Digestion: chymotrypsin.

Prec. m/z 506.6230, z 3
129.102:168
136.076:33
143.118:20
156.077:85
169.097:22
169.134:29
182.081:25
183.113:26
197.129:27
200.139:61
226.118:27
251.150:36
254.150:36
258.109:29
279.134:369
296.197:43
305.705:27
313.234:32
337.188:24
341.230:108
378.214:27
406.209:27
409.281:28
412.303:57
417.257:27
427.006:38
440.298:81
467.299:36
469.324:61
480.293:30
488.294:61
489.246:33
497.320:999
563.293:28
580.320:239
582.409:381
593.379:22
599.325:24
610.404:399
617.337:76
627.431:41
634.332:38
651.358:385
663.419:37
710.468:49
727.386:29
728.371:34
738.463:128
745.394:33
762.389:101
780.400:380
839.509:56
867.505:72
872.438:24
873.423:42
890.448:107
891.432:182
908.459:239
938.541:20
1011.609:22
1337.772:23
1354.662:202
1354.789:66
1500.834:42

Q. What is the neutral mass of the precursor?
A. That works out to 1516.847 Da: (m/z − 1.00728) × 3.

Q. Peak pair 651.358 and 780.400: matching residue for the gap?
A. The observed gap, 129.042, agrees with the residue mass of glutamate (E), 129.043.

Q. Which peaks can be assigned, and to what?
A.
ion	m/z
Y immonium	136.076
y1	182.081
internal AK	200.139
internal QE	258.109
b6++	305.705
a3	313.234
b3	341.230
a4	412.303
b4	440.298
a5	469.324
b5-NH3	480.293
b5	497.320
y4-NH3	563.293
y4	580.320
a6	582.409
b6-NH3	593.379
b6	610.404
y5-NH3	634.332
y5	651.358
a7	710.468
b7	738.463
y6-H2O	762.389
y6	780.400
a8	839.509
b8	867.505
y7-H2O	890.448
y7-NH3	891.432
y7	908.459
b9	938.541

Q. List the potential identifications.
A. RAIVGIQEAKNRY
Confidence: confident

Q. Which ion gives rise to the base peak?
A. The ion at m/z 497.320 is b5, corresponding to the first 5 residues (RAIVG), charge 1+.

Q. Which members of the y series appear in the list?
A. y1, y4, y5, y6 and y7.

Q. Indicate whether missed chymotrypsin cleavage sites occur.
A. Zero missed sites.